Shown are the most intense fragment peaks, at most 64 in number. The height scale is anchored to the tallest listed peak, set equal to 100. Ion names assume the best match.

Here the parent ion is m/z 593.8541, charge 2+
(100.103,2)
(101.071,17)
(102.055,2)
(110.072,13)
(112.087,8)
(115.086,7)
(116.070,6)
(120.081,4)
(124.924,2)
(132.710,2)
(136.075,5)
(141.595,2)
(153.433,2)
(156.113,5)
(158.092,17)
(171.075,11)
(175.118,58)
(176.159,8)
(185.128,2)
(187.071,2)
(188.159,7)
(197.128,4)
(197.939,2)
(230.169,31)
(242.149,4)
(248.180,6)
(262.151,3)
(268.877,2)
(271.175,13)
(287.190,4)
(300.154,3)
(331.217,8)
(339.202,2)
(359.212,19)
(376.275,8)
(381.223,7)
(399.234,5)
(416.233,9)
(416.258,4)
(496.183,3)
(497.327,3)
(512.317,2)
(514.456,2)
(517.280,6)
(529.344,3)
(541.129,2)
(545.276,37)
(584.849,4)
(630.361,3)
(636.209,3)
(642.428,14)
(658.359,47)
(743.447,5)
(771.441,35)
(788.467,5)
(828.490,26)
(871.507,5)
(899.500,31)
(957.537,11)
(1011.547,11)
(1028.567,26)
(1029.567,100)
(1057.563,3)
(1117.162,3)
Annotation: 175.118 (y1) | 658.359 (b4) | 545.276 (b3) | 771.441 (b5) | 230.169 (whole tag) | 899.500 (b6) | 828.490 (y7) | 359.212 (b1) | 101.071 (immonium Q) | 158.092 (y1-NH3) | 642.428 (y5) | 271.175 (y2-NH3) | 416.233 (b2) | 112.087 (immonium R-NH3) | 331.217 (a1) | 517.280 (a3) | 871.507 (a6) | 399.234 (y3-NH3) | 743.447 (a5) | 242.149 (IQ internal) | 416.258 (y3) | 584.849 (p-H2O²⁺) | 529.344 (y4) | 630.361 (a4) | 300.154 (GEI internal) | 512.317 (y4-NH3) | 102.055 (immonium E) | 187.071 (GE internal)
Call: [TMT6plex]-EGEIIQLR - secure, 99%
Calculated monoisotopic mass: 1185.6920 Da | Share of listed intensity explained: 59% | Bond coverage: 7 of 7 | Protein: Dynamin-binding protein (NEMVEDRAFT_v1g240748, A7RUA3) | Organism: Nematostella vectensis

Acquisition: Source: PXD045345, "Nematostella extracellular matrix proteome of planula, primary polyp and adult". Taxonomy: Nematostella vectensis. The sample: material: decellularized mesoglea (extracellular matrix). Protease used: trypsin. Spectra were acquired on Q Exactive.